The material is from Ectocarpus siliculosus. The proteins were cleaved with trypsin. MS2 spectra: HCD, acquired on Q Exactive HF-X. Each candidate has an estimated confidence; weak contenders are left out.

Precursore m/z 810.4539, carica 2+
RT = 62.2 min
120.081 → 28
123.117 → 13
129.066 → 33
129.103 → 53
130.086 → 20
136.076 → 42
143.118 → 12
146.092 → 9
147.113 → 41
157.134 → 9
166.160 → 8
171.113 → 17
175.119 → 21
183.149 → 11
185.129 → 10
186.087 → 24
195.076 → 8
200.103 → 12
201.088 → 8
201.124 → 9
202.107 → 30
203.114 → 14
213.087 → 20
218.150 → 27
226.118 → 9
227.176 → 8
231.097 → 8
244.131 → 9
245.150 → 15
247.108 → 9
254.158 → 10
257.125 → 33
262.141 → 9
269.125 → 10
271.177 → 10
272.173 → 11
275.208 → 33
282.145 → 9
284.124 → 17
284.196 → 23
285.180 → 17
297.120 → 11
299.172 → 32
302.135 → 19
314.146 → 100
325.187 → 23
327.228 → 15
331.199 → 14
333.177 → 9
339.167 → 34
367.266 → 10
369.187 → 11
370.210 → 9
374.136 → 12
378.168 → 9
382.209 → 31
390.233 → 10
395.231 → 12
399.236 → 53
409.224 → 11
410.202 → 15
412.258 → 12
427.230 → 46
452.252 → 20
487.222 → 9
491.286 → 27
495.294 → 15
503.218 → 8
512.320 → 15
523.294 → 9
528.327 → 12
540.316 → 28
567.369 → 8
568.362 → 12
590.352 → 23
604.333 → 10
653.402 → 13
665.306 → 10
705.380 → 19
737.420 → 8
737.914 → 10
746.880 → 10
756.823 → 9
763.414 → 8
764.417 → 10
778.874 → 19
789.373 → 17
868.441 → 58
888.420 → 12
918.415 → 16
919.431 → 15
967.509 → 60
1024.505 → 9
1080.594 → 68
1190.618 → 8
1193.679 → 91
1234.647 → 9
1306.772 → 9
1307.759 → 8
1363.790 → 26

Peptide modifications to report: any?
No, nothing to report.

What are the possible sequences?
GAQGILLVYDVTDKK [0.99]

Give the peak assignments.
129.066 [b(2)]; 129.103 [y(1)-H2O]; 130.086 [y(1)-NH3]; 136.076 [immonium Y]; 143.118 [int. GI-CO]; 147.113 [y(1)]; 171.113 [int. GI]; 186.087 [int. QG]; 200.103 [int. AQ]; 201.124 [int. VT]; 227.176 [int. IL]; 244.131 [int. DK]; 257.125 [b(3)]; 275.208 [y(2)]; 284.196 [int. GIL]; 297.120 [b(4)-NH3]; 299.172 [int. QGI]; 314.146 [b(4)]; 370.210 [int. AQGI]; 378.168 [int. VYD]; 390.233 [y(3)]; 399.236 [a(5)]; 409.224 [b(5)-H2O]; 410.202 [b(5)-NH3]; 412.258 [int. QGIL]; 427.230 [b(5)]; 491.286 [y(4)]; 512.320 [a(6)]; 540.316 [b(6)]; 590.352 [y(5)]; 653.402 [b(7)]; 705.380 [y(6)]; 737.420 [y(13)-H2O²⁺]; 737.914 [y(13)-NH3²⁺]; 868.441 [y(7)]; 967.509 [y(8)]; 1080.594 [y(9)]; 1193.679 [y(10)]; 1306.772 [y(11)]; 1363.790 [y(12)]

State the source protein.
Rab8A, RAB family GTPase (Rab8A, D7G0A4), residues 83 to 97.